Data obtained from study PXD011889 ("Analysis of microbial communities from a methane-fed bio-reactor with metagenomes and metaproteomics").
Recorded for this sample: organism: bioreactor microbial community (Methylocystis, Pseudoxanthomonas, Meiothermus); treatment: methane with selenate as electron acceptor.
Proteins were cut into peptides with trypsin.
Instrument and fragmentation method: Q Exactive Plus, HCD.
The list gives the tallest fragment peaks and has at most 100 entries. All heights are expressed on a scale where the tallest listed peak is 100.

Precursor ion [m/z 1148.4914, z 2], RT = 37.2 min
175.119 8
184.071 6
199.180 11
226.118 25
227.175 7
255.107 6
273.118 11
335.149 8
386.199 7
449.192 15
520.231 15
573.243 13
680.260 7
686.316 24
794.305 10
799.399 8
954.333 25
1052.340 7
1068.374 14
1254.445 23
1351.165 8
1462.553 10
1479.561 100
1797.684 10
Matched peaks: [(175.119, "y1 +R"), (335.149, "y2 +C(cam)"), (449.192, "y3 +N"), (520.231, "y4 +A"), (680.260, "y5 +C(cam)"), (794.305, "y6 +N"), (954.333, "y7 +C(cam)"), (1068.374, "y8 +N"), (1254.445, "y9 +W"), (1479.561, "y11 +PQ"), (1797.684, "y15"), (227.175, "b2 +IL"), (1462.553, "y11-17"), (199.180, "a2"), (226.118, "PQ internal"), (273.118, "GSGA internal")]
Hits:
1. ILGSGAGGGFPQWNC(cam)NC(cam)ANC(cam)R, high
Mods: carbamidomethylation on C15, carbamidomethylation on C17 and carbamidomethylation on C20
Molecular formula: C94H142N32O30S3
Monoisotopic mass: 2294.9732 Da
Intensity explained: 79%
Precursor neutral mass: 2294.968 Da
Stretches of unproven order: G3-A6, G7-F10, P11-Q12